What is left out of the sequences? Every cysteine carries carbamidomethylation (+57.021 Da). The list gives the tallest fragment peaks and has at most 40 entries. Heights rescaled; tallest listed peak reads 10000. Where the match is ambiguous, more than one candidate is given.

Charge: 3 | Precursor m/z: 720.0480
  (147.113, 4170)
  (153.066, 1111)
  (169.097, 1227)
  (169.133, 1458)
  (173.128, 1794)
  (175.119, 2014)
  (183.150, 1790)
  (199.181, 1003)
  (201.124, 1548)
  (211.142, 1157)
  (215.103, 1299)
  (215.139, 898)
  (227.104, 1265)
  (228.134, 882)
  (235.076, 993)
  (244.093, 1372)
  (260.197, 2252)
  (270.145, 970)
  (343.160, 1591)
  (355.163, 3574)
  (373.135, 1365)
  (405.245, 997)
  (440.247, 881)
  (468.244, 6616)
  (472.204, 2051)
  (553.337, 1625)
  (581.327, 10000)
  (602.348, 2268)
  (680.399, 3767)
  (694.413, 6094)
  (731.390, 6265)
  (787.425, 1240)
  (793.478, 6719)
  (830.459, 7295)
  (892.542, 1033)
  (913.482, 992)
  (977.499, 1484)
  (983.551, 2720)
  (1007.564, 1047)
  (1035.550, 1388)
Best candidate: IPEQIIVVDSSM(ox)VENEVIK [firm]
Calculated monoisotopic mass: 2157.1239 Da
Error: -0.8 ppm
Matched intensity: 78%
Observed mass: 2157.122 Da
Order taken from the database: I1-P2, E3-Q4, N15-V17
Annotated peaks: y1 147.113 | a2 183.150 | b2 211.142 | internal VD 215.103 | internal PE 227.104 | internal SM(ox) 235.076 | internal EN 244.093 | y2 260.197 | internal VEN 343.160 | internal PEQ 355.163 | internal ENE 373.135 | a4 440.247 | b4 468.244 | internal VENE 472.204 | b5 581.327 | y5 602.348 | internal PEQIIV 680.399 | b6 694.413 | y6 731.390 | b7 793.478 | y7 830.459 | b8 892.542 | y8 977.499 | b9 1007.564

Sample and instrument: Organism: Homo sapiens. The sample: material: cells; extract: streptavidin pull-down of biotinylated proteins. Proteolytic enzyme: trypsin. These spectra were measured on Q Exactive HF. Multiply charged fragments may be listed at their singly charged m/z, since the data were charge-deconvoluted.